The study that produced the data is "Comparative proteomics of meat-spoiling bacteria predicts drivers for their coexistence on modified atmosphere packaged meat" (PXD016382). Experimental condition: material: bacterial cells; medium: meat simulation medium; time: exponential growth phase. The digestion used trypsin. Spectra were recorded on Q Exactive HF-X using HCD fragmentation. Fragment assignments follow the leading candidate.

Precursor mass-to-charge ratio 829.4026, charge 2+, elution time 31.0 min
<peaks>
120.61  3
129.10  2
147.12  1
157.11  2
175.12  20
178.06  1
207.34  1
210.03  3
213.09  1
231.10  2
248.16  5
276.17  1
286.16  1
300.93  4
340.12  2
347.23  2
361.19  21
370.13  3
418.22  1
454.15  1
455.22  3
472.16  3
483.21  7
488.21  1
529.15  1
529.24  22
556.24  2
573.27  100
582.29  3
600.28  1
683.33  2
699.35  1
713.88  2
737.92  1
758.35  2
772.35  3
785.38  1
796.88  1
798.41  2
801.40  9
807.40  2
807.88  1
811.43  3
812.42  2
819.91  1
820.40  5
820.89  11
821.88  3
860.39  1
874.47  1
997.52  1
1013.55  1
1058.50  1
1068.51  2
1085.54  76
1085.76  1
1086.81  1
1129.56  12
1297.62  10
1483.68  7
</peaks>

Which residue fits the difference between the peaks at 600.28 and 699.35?
Difference 99.07, in line with valine (V) (residue mass 99.07).

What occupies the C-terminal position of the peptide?
Arginine (R).

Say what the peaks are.
175.12 y1+ +R; 361.19 y3+ +AD; 573.27 y5+ +PD; 860.39 y8+ +ATD; 1129.56 y11+ +AVV; 286.16 b2+ +RE; 529.24 b5+ +GAD; 600.28 b6+ +A; 699.35 b7+ +V; 798.41 b8+ +V; 1085.54 b11+ +ATD; 1297.62 b13+ +PD; 1483.68 b15+ +AD; 157.11 y1-H2O+; 556.24 y5-NH3+; 1068.51 b11-NH3+; 820.40 p-H2O++; 820.89 p-NH3++; 213.09 int. DP

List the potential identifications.
REGADAVVATDPDADR - secure, 99%

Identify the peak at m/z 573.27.
m/z 573.27 is y5+: the last 5 residues (PDADR), charge 1+.

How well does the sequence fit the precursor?
+12.2 ppm, based on a calculated m/z of 829.3924.